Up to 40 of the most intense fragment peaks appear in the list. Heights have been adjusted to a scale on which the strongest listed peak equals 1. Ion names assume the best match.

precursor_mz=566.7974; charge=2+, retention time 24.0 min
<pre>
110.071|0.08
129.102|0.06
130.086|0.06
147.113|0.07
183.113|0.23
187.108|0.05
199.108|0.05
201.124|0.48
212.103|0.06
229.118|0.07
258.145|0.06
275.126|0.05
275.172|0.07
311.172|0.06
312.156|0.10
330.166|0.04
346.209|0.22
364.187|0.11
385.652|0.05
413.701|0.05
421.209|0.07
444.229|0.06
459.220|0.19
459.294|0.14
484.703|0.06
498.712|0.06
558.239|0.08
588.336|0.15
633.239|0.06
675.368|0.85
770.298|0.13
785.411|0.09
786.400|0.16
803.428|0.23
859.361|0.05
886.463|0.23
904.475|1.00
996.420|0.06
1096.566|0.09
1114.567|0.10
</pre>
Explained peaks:
147.11,y1 +K
275.17,y2 +Q
346.21,y3 +A
459.29,y4 +I
588.34,y5 +E
675.37,y6 +S
803.43,y7 +Q
904.48,y8 +T
229.12,b2 +EV
330.17,b3 +T
129.10,y1-H2O
130.09,y1-NH3
258.15,y2-NH3
785.41,y7-H2O
786.40,y7-NH3
886.46,y8-H2O
444.23,y8-NH3++
312.16,b3-H2O
201.12,a2
Possible peptides:
1. EVTQSEIAQK [0.99]
Modifications: none
Calculated mass: 1131.5772 Da
Share of listed intensity explained: 70%
Backbone bonds with an ion: 8 of 9
Species: Homo sapiens
Order taken from the database: E1-V2
Probable second peptide in the scan: HHDQDHPTF [z=2] - b2 275.13, y3 364.19, b5 633.24, b6 770.30, y7 859.36, y8 996.42

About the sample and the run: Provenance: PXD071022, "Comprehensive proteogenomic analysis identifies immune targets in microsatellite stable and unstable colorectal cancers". Source organism: Homo sapiens. Sample details: material: primary tumor tissue (colon); clinical group: colorectal adenocarcinoma; extract: HLA class I peptides (W6/32 immunoprecipitation). The peptides were measured without protease digestion. Mass spectrometer used: Orbitrap Ascend.